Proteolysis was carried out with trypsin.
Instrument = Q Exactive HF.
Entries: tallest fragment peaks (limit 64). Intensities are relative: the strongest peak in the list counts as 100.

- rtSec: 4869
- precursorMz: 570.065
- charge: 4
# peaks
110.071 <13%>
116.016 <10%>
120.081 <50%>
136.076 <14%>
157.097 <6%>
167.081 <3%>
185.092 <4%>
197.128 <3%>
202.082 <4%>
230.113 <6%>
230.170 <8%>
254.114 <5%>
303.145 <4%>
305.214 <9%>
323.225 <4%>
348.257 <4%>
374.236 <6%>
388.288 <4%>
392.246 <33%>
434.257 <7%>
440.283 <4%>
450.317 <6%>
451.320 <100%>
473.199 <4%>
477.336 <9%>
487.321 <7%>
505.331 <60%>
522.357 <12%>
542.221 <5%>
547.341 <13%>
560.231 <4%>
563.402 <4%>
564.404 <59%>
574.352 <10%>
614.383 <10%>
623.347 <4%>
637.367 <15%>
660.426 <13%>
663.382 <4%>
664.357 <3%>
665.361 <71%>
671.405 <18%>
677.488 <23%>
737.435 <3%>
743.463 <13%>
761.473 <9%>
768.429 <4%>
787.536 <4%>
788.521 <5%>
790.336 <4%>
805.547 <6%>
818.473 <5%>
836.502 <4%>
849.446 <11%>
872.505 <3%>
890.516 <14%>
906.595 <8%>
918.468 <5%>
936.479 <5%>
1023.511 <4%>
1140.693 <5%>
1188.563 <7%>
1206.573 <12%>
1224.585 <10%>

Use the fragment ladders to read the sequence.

The precursor's neutral mass is 2276.231 Da, given m/z 570.065 and charge 4+.

Beginning at water plus a proton (19.018), read the y ions from the C-terminus:
y1 451.320: +432.302 = K(+304.21)
y2 564.404: +113.084 = L/I
y3 677.488: +113.084 = L/I
y4 805.547: +128.059 = Q
y5 906.595: +101.048 = T
y7 1140.693: +234.098 = possibly A + Y, or F + S, or H + P
Intact peptide (MH+) less the final y ion: 1136.55 = unidentified residues

Reading the b ions from the N-terminus, with a proton (1.007) as the start:
b1 392.246: +391.239 = S with the terminal +304.21
b2 505.331: +113.085 = L/I
b3 665.361: +160.030 = C(+57.02)
b5 849.446: +184.085 = possibly P + S
b6 936.479: +87.033 = S
b7 1023.511: +87.032 = S
b9 1224.585: +201.074 = possibly N + S

From b 1023.511, y 1140.693 and the neutral mass: 114.04 = N
From b 1224.585, y 1140.693 and the neutral mass: 87.03 = S
From b 1224.585, y 906.595 and the neutral mass: 147.07 = F

These steps get as far as [TMTpro]-SLC[Carbamidomethyl][gap 184.085]SSNSFTQLLK[TMTpro], leaving the gaps open. L stands for leucine or isoleucine, which have the same mass.

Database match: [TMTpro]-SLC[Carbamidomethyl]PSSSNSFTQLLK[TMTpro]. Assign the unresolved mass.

PS weighs 184.085, for the gap of 184.085.
Calculated mass 2276.233 Da; observed 2276.231 Da.

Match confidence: 0.99
What each peak is: y1+ (451.320); y2+ (564.404); y3+ (677.488); y4+ (805.547); y5+ (906.595); y7+ (1140.693); b1+ (392.246); b2+ (505.331); b3+ (665.361); b5+ (849.446); b6+ (936.479); b7+ (1023.511); b9+ (1224.585); y4-H2O+ (787.536); y4-NH3+ (788.521); b2-H2O+ (487.321); b6-H2O+ (918.468); b9-H2O+ (1206.573); a2+ (477.336); a3+ (637.367); int(PS-CO) (157.097); int(PS-H2O) (167.081); int(PS) (185.092); int(SN) (202.082); int(TQ) (230.113); int(PSSSN) (473.199); int(PSSSNS) (560.231); imm(F) (120.081); cleaved tag (305.214)